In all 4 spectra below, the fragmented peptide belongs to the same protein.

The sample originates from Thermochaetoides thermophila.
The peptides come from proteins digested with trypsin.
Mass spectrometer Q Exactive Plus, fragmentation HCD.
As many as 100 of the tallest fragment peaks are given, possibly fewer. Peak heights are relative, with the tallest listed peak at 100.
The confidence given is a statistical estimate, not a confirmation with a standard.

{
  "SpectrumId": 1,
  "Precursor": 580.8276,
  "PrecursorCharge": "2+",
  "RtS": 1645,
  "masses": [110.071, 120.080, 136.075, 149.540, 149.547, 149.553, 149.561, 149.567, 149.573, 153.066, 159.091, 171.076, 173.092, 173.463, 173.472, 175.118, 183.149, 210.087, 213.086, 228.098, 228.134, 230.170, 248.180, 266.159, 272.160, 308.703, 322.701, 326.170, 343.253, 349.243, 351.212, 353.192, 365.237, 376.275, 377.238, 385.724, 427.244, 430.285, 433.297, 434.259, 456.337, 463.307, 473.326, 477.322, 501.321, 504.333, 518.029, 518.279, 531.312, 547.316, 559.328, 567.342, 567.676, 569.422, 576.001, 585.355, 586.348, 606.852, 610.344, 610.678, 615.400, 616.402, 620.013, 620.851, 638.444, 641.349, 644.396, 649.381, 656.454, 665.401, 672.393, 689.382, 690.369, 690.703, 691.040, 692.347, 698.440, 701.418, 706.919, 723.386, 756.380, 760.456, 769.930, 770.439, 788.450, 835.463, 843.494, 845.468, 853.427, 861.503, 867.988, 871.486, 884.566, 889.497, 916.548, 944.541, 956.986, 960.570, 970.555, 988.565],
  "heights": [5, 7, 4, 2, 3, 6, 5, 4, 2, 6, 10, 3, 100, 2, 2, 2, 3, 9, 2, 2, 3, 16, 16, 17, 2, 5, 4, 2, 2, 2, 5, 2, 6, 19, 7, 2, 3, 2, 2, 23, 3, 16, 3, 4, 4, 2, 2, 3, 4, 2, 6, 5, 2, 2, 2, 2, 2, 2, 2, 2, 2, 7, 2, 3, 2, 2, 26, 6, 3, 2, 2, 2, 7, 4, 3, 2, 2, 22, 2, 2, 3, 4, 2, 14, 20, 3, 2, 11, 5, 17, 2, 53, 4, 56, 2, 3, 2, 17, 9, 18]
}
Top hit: (+229.16)-FGPIGSTVPG - 99%
Fragment ions:
y2 173.092
y3 272.160
b1 377.238
b2 434.259
b3 531.312
b4 644.396
b5 701.418
b6 788.450
b7 889.497
b8 988.565
b6-H2O 770.439
b7-H2O 871.486
b8-H2O 970.555
a1 349.243
a4 616.402
a6 760.456
a7 861.503
a8 960.570
imm F 120.080
cleaved tag 230.170

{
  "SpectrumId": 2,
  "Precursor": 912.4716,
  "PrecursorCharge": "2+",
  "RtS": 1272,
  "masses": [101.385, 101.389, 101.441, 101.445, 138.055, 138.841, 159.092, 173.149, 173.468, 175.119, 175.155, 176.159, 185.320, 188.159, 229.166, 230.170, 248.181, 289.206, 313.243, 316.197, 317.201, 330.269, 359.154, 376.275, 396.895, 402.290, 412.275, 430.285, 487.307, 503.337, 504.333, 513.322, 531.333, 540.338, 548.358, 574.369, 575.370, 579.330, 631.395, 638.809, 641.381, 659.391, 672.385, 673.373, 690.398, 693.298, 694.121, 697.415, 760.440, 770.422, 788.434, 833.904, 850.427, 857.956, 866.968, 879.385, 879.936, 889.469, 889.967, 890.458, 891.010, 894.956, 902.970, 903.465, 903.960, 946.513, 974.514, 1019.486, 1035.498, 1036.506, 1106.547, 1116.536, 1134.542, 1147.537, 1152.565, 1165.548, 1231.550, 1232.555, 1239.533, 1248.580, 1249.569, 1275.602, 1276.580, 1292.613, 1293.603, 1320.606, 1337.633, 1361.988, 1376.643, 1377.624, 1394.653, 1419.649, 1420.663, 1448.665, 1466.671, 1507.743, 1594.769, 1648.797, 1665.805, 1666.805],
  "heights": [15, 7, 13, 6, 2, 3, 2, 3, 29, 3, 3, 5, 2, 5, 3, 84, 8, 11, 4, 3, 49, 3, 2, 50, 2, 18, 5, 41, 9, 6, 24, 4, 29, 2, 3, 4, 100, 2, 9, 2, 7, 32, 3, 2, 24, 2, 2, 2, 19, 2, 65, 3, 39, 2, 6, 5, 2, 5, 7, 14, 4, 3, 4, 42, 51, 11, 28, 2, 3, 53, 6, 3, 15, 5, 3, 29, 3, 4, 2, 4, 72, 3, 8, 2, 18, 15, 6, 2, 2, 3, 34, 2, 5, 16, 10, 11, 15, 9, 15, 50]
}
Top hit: (+229.16)-SITQEWC(+57.02)DAQK(+229.16) - 99%
Fragment ions:
y1 376.275
y2 504.333
y3 575.370
y4 690.398
y5 850.427
y6 1036.506
y7 1165.548
y8 1293.603
y9 1394.653
y10 1507.743
b1 317.201
b2 430.285
b3 531.333
b4 659.391
b5 788.434
b6 974.514
b7 1134.542
b8 1249.569
b9 1320.606
b10 1448.665
y2-NH3 487.307
y4-H2O 672.385
y4-NH3 673.373
y6-NH3 1019.486
y7-H2O 1147.537
y8-H2O 1275.602
y8-NH3 1276.580
y9-H2O 1376.643
y9-NH3 1377.624
b2-H2O 412.275
b3-H2O 513.322
b4-H2O 641.381
b5-H2O 770.422
b7-H2O 1116.536
b8-H2O 1231.550
a1 289.206
a2 402.290
a3 503.337
a4 631.395
a5 760.440
a6 946.513
a7 1106.547
a9 1292.613
a10 1420.663
precursor-H2O++ 903.465
precursor-NH3++ 903.960
TQE internal 359.154
imm W 159.092
cleaved tag 230.170
b8-H2O isotope 1232.555

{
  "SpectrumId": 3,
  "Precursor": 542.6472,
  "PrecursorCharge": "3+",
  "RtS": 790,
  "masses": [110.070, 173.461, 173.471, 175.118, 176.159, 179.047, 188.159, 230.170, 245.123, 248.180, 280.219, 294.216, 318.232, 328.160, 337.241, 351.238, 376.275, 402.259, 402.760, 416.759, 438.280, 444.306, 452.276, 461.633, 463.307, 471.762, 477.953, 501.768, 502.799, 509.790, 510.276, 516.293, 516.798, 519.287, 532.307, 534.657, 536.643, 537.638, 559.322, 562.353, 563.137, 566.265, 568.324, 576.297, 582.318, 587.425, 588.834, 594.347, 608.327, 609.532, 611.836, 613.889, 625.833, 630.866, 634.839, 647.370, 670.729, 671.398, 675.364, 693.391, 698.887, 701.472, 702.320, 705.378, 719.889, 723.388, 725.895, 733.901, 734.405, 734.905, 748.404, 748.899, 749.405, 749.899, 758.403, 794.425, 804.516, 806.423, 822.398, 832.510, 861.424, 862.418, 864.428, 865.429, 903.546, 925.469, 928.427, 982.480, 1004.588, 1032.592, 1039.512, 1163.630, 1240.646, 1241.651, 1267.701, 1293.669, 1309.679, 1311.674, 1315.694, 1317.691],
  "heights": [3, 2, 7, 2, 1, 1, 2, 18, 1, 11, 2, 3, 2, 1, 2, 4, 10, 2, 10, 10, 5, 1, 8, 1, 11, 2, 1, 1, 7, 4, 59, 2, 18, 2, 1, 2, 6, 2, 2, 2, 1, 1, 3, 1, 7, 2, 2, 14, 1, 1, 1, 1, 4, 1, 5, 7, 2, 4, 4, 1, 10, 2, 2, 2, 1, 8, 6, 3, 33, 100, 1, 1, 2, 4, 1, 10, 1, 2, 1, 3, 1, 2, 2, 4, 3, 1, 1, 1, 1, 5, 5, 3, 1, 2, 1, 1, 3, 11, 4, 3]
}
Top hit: (+229.16)-K(+229.16)GGMAQ(+0.98)MSK(+229.16) - 99%
Fragment ions:
y1 376.275
y2 463.307
y3 594.347
y4 723.388
y5 794.425
y6 925.469
y7 982.480
y8 1039.512
b1 587.425
b1++ 294.216
b3 701.472
b3++ 351.238
b4 832.510
b4++ 416.759
b5 903.546
b5++ 452.276
b6 1032.592
b6++ 516.798
b7 1163.630
b7++ 582.318
b8++ 625.833
y4-H2O 705.378
a4 804.516
a6 1004.588
precursor-H2O+++ 536.643
cleaved tag 230.170

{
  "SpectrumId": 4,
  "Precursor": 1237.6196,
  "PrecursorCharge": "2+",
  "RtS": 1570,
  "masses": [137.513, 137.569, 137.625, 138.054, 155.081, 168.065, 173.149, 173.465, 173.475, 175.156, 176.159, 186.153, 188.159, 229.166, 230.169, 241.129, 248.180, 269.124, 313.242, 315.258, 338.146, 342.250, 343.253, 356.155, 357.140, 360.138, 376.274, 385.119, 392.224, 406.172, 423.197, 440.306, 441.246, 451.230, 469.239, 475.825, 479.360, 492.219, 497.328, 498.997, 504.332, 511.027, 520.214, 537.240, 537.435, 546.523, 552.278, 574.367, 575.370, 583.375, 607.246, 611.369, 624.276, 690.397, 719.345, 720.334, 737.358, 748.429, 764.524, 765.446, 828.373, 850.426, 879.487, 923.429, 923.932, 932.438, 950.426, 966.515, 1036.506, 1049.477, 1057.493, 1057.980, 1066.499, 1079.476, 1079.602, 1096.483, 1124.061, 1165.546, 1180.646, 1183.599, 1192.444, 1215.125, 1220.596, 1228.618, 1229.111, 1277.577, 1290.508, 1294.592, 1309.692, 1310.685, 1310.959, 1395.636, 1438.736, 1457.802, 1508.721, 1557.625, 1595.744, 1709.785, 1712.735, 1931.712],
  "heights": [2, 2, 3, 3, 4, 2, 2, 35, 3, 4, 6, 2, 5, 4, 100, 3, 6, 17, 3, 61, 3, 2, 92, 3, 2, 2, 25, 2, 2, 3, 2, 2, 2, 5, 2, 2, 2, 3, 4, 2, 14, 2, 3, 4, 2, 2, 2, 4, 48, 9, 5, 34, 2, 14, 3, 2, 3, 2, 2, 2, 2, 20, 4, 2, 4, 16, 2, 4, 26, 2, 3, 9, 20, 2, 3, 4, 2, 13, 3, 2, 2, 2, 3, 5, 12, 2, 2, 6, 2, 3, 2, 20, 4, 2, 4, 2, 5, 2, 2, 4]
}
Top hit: (+229.16)-IPGNPGNSITQ(+0.98)EWC(+57.02)DAQK(+229.16) - 99%
Fragment ions:
y1 376.274
y2 504.332
y3 575.370
y4 690.397
y5 850.426
y6 1036.506
y7 1165.546
y8 1294.592
y9 1395.636
y10 1508.721
y11 1595.744
y12 1709.785
y14++ 932.438
y17++ 1066.499
b1 343.253
b2 440.306
b3 497.328
b4 611.369
b6 765.446
b7 879.487
b8 966.515
b9 1079.602
b10 1180.646
b11 1309.692
b12 1438.736
y14-H2O++ 923.429
y14-NH3++ 923.932
y17-H2O++ 1057.493
y17-NH3++ 1057.980
a1 315.258
a4 583.375
precursor-H2O++ 1228.618
precursor-NH3++ 1229.111
PG internal 155.081
PGN internal 269.124
PGNS internal 356.155
TQ(+0.98)E internal 360.138
PGNPG internal 423.197
PGNSI internal 469.239
PGNPGN internal 537.240
cleaved tag 230.169
b11 isotope 1310.685

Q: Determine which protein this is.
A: Glucanase (CTHT_0031000, G0S477, Chaetomium thermophilum).

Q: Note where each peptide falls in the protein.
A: IPGNPGNSITQEWCDAQK (340-357), SITQEWCDAQK (347-357), KGGMAQMSK (369-377), FGPIGSTVPG (445-454).

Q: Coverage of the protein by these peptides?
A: Together they cover 37 out of 530 residues (7%).